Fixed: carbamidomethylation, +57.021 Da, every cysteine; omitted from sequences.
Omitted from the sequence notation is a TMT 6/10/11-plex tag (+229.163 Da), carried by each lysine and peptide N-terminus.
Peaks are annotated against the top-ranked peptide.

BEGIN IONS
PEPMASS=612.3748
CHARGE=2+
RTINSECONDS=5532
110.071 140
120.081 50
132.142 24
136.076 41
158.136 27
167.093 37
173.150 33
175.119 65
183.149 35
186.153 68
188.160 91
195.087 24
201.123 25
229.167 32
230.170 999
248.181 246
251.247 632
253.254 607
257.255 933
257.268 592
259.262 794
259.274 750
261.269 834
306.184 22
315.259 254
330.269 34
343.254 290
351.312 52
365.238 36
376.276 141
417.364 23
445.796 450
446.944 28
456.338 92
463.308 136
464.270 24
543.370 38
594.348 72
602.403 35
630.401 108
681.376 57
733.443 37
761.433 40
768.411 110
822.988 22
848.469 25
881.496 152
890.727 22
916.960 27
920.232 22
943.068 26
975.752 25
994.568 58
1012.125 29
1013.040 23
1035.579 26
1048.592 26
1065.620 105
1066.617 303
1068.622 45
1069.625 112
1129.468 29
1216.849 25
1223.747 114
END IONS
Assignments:
230.170 intact tag
315.259 a1
343.254 b1
376.276 y1
456.338 b2
463.308 y2
543.370 b3
594.348 y3
602.403 a4
630.401 b4
681.376 y4
768.411 y5
848.469 b6
881.496 y6
1223.747 parent
Top hit: ILSSMSK (strong)
Modified residues: only the fixed ones | Monoisotopic mass: 1222.7361 Da | Cleavages seen: 6 of 6 | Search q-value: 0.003 | Organism: Mytilus galloprovincialis | Order not shown by the fragments: none

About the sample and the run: Biological source: Mytilus galloprovincialis. The sample: material: oocytes; multiplexed conditions: seawater control, DMSO 1.5 M, ethylene glycol 1.5 M, each cryoprotectant with flash freezing or monitored slow freezing; fraction: 8. The peptides come from proteins digested with trypsin. What were the spectra measured on? LTQ Orbitrap Elite.